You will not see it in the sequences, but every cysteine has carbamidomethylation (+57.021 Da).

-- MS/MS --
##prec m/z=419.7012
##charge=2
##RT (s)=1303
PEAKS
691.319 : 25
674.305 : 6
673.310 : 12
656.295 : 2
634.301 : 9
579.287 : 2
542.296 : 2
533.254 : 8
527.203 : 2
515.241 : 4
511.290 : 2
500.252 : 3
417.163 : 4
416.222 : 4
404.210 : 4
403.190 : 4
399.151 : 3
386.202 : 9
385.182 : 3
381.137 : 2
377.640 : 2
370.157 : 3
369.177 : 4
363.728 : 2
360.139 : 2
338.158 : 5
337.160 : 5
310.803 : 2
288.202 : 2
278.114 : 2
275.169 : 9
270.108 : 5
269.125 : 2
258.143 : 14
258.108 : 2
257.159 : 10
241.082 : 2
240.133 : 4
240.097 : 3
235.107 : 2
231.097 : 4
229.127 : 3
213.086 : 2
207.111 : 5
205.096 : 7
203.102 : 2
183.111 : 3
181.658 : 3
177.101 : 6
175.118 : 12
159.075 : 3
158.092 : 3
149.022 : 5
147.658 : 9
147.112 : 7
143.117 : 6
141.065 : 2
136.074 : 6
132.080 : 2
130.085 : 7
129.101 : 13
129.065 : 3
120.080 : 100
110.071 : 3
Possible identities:
  FGTEEQK, very high
PTMs: none
Formula: C36H55N9O14
Matched intensity: 66%
Bonds covered: 6 of 6
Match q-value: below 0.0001
Source protein: Possible acyl-CoA dehydrogenase FadE19 (MMGC) (fadE19, I6Y0W5)
Residues: 109-115
Organism: Mycobacterium tuberculosis
Neutral mass: 837.388 Da
Order not fixed by the main ion series: none
Ions assigned: 147.112 [y1], 275.169 [y2], 404.210 [y3], 533.254 [y4], 634.301 [y5], 691.319 [y6], 205.096 [b2], 129.101 [y1-H2O], 130.085 [y1-NH3], 257.159 [y2-H2O], 258.143 [y2-NH3], 386.202 [y3-H2O], 515.241 [y4-H2O], 673.310 [y6-H2O], 337.160 [y6-H2O^2], 177.101 [a2], 141.065 [internal GT-H2O], 159.075 [internal GT], 203.102 [internal TE-CO], 213.086 [internal TE-H2O], 231.097 [internal TE], 240.097 [internal EQ-H2O], 258.108 [internal EQ], 360.139 [internal TEE], 120.080 [F immonium]

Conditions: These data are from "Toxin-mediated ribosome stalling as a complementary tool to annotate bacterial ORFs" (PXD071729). Organism of origin: Mycobacterium tuberculosis H37Rv. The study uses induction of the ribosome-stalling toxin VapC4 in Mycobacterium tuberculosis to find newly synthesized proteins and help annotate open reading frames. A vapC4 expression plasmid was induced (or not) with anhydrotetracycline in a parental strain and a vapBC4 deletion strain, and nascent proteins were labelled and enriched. Protein cleavage by trypsin. Instrument = Orbitrap Eclipse.